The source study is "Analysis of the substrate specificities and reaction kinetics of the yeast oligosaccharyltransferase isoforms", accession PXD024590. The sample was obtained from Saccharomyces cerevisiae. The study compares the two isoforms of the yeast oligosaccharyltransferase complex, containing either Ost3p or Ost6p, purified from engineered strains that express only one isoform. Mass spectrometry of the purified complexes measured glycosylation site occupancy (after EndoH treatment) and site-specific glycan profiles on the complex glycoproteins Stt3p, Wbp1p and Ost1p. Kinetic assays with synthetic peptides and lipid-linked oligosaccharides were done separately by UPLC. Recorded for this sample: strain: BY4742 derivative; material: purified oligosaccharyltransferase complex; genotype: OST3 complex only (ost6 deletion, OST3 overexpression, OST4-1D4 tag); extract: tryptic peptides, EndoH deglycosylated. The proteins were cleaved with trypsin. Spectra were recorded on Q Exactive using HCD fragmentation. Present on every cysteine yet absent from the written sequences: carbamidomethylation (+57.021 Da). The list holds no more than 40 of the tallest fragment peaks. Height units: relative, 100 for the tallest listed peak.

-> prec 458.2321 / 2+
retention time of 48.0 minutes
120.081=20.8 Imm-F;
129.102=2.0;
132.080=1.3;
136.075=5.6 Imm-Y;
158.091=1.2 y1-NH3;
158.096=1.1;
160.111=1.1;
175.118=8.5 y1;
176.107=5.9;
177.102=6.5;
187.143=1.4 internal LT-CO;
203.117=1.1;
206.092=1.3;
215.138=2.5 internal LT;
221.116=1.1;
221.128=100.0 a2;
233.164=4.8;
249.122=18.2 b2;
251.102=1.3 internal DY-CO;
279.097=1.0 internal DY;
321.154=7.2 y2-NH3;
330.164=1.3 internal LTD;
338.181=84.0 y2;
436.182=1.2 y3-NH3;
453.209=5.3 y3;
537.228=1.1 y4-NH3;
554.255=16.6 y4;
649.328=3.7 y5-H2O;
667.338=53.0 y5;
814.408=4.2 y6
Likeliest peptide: TFLTDYR
Probability: 99%
Modified residues: none | Chemical formula: C42H62N10O13 | Monoisotopic mass: 914.4498 Da | Bonds covered: 6 of 6 | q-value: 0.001 | Observed mass: 914.450 Da | Specificity: one end was not made by the enzyme | Residues whose order the peaks leave open: none